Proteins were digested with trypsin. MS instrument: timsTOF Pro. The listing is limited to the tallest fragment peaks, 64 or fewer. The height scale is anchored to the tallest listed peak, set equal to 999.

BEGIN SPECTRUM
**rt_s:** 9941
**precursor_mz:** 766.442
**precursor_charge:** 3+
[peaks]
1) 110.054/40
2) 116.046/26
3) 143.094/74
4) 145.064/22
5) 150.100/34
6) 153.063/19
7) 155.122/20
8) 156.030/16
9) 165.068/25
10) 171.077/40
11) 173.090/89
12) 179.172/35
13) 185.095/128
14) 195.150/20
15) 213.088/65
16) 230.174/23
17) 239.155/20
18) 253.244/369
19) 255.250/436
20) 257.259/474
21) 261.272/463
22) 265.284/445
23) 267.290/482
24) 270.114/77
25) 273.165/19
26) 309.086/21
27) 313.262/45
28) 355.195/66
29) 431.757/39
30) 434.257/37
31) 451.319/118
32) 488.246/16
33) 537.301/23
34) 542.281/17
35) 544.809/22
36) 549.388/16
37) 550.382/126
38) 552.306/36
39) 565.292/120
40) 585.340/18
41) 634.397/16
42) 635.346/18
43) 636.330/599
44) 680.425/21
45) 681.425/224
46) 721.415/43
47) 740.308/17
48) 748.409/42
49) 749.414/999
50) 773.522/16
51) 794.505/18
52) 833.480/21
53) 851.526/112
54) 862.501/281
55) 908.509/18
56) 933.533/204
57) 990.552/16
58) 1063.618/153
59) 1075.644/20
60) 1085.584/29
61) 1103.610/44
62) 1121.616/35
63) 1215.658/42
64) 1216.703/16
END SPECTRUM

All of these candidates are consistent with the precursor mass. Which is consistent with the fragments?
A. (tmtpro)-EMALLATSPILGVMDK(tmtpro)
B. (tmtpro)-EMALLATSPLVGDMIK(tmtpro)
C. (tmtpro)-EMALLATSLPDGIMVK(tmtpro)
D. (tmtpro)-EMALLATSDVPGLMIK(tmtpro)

C, that is, (tmtpro)-EMALLATSLPDGIMVK(tmtpro).

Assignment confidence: confident, 99%
What each peak is: 173.090 AT internal, 434.257 b1, 451.319 y1, 537.301 a2, 550.382 y2, 565.292 b2, 636.330 b3, 681.425 y3, 721.415 a4, 749.414 b4, 794.505 y4, 851.526 y5, 862.501 b5, 933.533 b6, 1063.618 y7, 1103.610 b8-H2O, 1121.616 b8, 1216.703 b9-H2O